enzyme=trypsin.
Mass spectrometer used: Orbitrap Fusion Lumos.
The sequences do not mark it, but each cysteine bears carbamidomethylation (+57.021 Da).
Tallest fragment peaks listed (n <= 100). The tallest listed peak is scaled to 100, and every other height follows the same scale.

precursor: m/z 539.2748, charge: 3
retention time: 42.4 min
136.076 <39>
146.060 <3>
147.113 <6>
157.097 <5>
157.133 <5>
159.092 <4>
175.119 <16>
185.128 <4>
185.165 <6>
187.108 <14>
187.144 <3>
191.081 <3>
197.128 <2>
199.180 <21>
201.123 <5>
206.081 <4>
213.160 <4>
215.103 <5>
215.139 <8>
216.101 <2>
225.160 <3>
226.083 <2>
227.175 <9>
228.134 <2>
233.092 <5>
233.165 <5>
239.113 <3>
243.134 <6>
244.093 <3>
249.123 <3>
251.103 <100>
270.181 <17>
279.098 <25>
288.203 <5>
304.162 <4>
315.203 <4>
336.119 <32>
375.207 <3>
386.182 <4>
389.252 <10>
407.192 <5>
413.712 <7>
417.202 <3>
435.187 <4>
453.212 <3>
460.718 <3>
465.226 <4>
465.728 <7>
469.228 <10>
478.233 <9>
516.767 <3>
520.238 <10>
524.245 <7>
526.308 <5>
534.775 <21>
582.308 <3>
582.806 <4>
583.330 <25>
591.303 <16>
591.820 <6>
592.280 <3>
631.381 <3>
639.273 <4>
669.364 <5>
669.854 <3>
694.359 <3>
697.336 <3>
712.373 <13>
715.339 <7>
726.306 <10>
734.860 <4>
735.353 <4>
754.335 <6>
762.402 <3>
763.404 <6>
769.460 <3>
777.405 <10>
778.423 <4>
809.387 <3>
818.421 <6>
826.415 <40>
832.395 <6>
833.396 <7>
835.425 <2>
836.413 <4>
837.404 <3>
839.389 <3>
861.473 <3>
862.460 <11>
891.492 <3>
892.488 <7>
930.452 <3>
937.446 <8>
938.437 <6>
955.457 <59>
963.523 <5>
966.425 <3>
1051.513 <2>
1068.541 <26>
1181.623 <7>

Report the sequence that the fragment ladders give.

The precursor at m/z 539.2748 with charge 3+ has a neutral mass of 1614.803 Da.

With water plus a proton (19.018) as the starting point, the y ladder from the C-terminus reads:
y1 175.119: +156.101 = R
y2 288.203: +113.084 = L/I
y3 389.252: +101.049 = T
y4 526.308: +137.056 = H
y5 583.330: +57.022 = G
y6 712.373: +129.043 = E
y7 826.415: +114.042 = N
y8 955.457: +129.042 = E
y9 1068.541: +113.084 = L/I
y10 1181.623: +113.082 = L/I
The gap from the last y ion to the whole peptide (MH+) is 434.19, which corresponds to a stretch that the mass alone does not identify

b series, read from the N-terminus, starting from a proton (1.007):
b2 279.098: +278.091 = a gap consistent with D + Y, or F + M, or M + M(+15.99)
b3 336.119: +57.021 = G
b4 435.187: +99.068 = V

These steps get as far as [278.091 Da]GVLLENEGHTLR, leaving the gaps open. Each L may be isoleucine.

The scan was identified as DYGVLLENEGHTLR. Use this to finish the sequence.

278.091: DY, 278.090 by calculation
Peptide mass: 1614.800 Da (calculated).

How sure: 99%
Annotation: a_2 = 251.103 | y_8 = 955.457 | y_7 = 826.415 | imm. Y = 136.076 | b_3 = 336.119 | y_9 = 1068.541 | y_5 = 583.330 | b_2 = 279.098 | internal LL-CO = 199.180 | y_9 2+ = 534.775 | internal GVL = 270.181 | y_1 = 175.119 | y_6 = 712.373 | y_8-H2O 2+ = 469.228 | y_3 = 389.252 | internal LL = 227.175 | y_8 2+ = 478.233 | y_8-H2O = 937.446 | internal TL = 215.139 | y_10 = 1181.623 | y_7 2+ = 413.712 | y_8-NH3 = 938.437 | internal LE = 243.134 | internal VL-CO = 185.165 | a_4 = 407.192 | internal GV = 157.097 | y_12 2+ = 669.364 | y_4 = 526.308 | y_2 = 288.203 | internal VL = 213.160 | y_10-NH3 2+ = 582.806 | b_4 = 435.187 | internal HT = 239.113 | y_10-H2O 2+ = 582.308 | y_7-NH3 = 809.387 | internal EN = 244.093 | internal TL-CO = 187.144 | y_6-H2O = 694.359 | internal EN-H2O = 226.083 | internal TL-H2O = 197.128 | y_9-NH3 = 1051.513